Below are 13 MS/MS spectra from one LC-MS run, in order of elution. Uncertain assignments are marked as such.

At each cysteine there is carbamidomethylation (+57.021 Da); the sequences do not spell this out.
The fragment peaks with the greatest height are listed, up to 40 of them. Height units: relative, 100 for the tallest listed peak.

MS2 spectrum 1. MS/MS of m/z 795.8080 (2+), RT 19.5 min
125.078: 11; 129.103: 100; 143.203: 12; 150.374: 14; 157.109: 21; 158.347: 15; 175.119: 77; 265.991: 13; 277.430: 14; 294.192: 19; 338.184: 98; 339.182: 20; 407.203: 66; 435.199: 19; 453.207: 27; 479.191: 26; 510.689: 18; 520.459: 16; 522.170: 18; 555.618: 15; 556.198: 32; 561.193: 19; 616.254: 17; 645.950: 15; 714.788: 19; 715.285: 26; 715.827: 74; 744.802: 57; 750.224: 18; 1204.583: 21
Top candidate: no peptide assigned

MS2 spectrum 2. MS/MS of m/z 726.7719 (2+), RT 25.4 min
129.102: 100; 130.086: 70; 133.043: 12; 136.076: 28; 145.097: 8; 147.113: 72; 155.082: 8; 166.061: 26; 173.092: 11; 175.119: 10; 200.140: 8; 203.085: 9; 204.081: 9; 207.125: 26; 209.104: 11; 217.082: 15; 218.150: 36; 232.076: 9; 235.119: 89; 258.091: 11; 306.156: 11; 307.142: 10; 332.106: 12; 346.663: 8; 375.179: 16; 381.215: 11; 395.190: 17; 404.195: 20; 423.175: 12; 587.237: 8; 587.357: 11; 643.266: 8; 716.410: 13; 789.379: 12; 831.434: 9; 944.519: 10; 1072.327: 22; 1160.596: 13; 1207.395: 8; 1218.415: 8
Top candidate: unidentified

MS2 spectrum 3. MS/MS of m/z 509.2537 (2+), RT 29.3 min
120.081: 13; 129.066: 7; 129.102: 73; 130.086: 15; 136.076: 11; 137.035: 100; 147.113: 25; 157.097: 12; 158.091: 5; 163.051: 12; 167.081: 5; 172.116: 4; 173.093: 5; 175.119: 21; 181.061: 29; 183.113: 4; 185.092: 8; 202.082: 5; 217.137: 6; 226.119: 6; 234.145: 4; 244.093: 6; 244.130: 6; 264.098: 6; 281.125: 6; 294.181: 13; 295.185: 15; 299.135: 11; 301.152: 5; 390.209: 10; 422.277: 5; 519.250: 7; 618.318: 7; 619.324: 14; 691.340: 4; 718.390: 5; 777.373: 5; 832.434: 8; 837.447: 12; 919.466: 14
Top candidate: none found

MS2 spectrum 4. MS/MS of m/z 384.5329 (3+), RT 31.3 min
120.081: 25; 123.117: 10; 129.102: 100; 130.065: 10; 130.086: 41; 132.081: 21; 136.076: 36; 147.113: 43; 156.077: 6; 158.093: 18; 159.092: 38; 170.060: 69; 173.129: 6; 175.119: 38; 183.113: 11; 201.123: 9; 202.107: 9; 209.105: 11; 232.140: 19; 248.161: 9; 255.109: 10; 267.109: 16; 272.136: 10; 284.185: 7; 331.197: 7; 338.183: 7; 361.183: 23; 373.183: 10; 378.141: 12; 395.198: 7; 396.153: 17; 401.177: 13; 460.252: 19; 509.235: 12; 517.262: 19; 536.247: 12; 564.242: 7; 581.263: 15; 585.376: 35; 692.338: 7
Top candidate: no confident match

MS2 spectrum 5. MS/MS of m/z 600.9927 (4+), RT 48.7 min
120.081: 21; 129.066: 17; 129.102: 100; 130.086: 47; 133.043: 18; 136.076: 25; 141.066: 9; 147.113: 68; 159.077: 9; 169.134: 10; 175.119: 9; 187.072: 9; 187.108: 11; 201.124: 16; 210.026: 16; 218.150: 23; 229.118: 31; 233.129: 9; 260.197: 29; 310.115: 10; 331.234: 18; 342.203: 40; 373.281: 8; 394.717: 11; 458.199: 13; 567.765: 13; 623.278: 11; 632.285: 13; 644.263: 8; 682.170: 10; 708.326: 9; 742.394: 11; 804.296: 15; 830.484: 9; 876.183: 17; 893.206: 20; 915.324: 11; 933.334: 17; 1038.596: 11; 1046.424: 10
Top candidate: none found

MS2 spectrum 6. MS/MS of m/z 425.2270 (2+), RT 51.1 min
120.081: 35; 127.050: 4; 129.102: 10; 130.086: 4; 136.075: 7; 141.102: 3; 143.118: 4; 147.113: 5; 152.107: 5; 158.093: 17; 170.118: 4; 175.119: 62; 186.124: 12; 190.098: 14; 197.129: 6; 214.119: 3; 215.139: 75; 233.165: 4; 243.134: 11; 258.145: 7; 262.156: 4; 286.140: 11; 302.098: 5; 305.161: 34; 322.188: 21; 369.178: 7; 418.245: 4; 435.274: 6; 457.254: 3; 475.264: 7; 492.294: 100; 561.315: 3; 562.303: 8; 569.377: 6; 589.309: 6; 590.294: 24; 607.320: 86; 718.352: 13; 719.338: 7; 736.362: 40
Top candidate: unknown

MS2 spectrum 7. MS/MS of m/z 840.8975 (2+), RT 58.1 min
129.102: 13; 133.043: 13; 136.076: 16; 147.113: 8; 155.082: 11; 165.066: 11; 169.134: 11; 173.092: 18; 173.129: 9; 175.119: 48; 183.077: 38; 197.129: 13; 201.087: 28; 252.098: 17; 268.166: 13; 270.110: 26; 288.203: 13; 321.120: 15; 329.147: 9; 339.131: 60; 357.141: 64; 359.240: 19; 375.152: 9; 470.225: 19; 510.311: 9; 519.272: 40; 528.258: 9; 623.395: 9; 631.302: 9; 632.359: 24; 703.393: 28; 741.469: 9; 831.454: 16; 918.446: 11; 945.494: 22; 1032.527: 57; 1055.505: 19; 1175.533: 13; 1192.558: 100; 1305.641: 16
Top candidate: no peptide assigned

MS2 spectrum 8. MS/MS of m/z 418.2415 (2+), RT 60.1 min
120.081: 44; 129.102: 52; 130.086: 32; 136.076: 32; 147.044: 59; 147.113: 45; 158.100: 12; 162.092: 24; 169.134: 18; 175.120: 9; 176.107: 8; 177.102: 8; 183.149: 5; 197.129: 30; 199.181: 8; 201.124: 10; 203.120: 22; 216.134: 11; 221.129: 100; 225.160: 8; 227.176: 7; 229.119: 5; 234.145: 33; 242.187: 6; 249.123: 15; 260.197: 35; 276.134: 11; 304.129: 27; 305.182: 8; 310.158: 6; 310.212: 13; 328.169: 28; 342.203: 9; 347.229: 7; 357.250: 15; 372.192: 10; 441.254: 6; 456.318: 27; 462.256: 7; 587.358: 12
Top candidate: TFMPVLK (prob. 65%)
What each peak is: y1 147.113 | y2 260.197 | y4 456.318 | y5 587.358 | b2 249.123 | y1-H2O 129.102 | y1-NH3 130.086 | y2-H2O 242.187 | a2 221.129 | internal PVL 310.212 | internal MPV 328.169 | internal MPVL 441.254 | imm F 120.081

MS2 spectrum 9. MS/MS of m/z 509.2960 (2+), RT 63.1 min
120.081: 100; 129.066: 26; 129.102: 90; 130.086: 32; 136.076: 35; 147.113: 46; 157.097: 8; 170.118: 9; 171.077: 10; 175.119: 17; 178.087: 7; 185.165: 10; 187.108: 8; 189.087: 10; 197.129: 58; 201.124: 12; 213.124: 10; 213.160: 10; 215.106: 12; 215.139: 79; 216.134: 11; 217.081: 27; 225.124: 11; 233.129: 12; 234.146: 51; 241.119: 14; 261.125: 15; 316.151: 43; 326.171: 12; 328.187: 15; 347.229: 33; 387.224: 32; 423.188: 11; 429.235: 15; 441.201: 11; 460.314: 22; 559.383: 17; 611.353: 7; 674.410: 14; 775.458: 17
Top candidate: EITDVLLSK (prob. 99%)
Formula: C45H80N10O16
Backbone bonds with an ion: 7 of 8
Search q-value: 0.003
Protein: Glycosyl transferase, group 2 family protein (TDE_1429, Q73MS8)
What each peak is: y1 147.113 | y2 234.146 | y3 347.229 | y4 460.314 | y5 559.383 | y6 674.410 | y7 775.458 | y1-H2O 129.102 | y1-NH3 130.086 | y2-H2O 216.134 | b2-H2O 225.124 | b3-H2O 326.171 | b4-H2O 441.201 | a2 215.139 | internal TDV 316.151 | internal DVL 328.187 | internal ITDV 429.235

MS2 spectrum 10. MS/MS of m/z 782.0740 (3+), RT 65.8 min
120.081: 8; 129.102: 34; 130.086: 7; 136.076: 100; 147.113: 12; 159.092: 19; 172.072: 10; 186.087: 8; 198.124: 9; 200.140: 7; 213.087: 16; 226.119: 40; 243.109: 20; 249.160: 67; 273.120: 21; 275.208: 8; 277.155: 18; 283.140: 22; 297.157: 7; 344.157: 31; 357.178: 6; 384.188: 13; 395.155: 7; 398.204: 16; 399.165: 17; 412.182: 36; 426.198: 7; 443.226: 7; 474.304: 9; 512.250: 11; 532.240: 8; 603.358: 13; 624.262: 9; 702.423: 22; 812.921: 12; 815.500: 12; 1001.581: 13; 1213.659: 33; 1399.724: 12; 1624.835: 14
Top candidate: unassigned

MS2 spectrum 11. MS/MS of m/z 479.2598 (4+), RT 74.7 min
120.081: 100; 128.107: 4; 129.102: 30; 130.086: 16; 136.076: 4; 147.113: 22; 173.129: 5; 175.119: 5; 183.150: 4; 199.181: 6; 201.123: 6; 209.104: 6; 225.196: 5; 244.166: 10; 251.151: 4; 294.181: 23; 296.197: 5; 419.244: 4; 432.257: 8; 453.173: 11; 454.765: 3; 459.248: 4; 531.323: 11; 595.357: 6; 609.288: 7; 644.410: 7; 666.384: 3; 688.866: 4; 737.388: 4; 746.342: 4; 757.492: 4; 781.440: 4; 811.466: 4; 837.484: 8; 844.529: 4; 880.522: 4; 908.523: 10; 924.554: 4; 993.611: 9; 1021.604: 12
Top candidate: FPLRVELEALHAEDFK (prob. 90%)
Formula: C89H136N22O25
Backbone bonds with an ion: 4 of 15
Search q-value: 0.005
Protein: ATP-dependent protease ATPase subunit HslU (hslU, Q73NE3)
What each peak is: y1 147.113 | y2 294.181 | y5 609.288 | y6 746.342 | y1-H2O 129.102 | y1-NH3 130.086 | b7-H2O 837.484 | internal HA 209.104 | internal LH 251.151 | internal HAED 453.173 | internal PLRVE 595.357 | imm F 120.081

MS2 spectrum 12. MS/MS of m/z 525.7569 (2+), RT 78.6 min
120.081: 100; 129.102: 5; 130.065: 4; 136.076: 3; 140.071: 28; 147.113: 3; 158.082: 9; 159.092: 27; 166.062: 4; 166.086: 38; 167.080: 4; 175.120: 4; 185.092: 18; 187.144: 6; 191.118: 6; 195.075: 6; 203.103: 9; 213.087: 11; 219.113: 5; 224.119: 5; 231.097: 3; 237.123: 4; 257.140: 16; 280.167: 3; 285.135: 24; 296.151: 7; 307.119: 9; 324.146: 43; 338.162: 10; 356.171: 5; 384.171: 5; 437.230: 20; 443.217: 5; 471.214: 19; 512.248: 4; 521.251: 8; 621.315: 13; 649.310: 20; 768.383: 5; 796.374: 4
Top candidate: ETLWHFAF (prob. 70%)
What each peak is: y1 166.086 | y2 237.123 | y4 521.251 | b2 231.097 | b7++ 443.217 | y2-H2O 219.113 | b2-H2O 213.087 | b4-H2O 512.248 | b5-H2O 649.310 | b6-H2O 796.374 | a2 203.103 | internal HF-CO 257.140 | internal HF 285.135 | internal WH-CO 296.151 | internal WH 324.146 | internal HFA 356.171 | internal LWH 437.230 | internal WHF 471.214 | imm F 120.081 | imm W 159.092

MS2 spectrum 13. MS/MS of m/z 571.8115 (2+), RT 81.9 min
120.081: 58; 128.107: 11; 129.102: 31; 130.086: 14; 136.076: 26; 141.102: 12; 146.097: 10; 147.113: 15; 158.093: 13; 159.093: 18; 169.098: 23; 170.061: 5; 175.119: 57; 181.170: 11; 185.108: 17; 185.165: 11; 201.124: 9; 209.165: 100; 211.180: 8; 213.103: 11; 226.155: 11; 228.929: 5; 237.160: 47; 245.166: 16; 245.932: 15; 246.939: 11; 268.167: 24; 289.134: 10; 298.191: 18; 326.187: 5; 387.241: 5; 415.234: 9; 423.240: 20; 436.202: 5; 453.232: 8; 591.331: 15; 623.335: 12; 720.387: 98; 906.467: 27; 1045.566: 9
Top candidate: no confident match

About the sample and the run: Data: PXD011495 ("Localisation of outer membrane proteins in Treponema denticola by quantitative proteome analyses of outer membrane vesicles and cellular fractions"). Organism of origin: Treponema denticola ATCC 35405. Sample conditions: strain: ATCC 35405. Proteins were subjected to digestion with trypsin. MS instrument: Q Exactive | fragmentation: HCD.